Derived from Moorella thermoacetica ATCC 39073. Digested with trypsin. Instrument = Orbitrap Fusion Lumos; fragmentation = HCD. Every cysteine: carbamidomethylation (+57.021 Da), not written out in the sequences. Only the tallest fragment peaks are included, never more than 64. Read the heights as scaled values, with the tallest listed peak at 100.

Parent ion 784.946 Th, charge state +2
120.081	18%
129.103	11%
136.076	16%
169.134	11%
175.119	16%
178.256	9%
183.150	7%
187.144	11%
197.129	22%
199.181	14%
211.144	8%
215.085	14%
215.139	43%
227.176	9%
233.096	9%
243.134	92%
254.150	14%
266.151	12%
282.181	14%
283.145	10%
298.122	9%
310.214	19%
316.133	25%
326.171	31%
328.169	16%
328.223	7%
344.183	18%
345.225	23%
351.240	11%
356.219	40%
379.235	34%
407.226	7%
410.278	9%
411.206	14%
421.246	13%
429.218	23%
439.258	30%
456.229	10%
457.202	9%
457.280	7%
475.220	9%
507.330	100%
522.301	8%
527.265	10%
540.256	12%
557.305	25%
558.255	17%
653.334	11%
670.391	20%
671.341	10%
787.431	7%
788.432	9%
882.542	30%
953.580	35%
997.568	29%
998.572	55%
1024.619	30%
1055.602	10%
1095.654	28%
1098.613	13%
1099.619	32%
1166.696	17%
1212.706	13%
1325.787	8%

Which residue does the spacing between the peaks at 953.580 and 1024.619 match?
The two peaks differ by 71.039; this matches alanine (A), residue mass 71.037.

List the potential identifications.
ASIMAAAAVILPDLGR
Match confidence: 99%

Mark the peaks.
175.119: y1 | 254.150: b3-H2O | 326.171: LPD internal | 345.225: y3 | 439.258: ILPD internal | 456.229: b5-H2O | 527.265: b6-H2O | 557.305: y5 | 670.391: y6 | 882.542: y8 | 953.580: y9 | 1024.619: y10 | 1095.654: y11 | 1166.696: y12

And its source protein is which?
Polysulphide reductase, NrfD (Moth_1906, Q2RH83), residues 81 to 96; it is shared, with other genes numbering 2.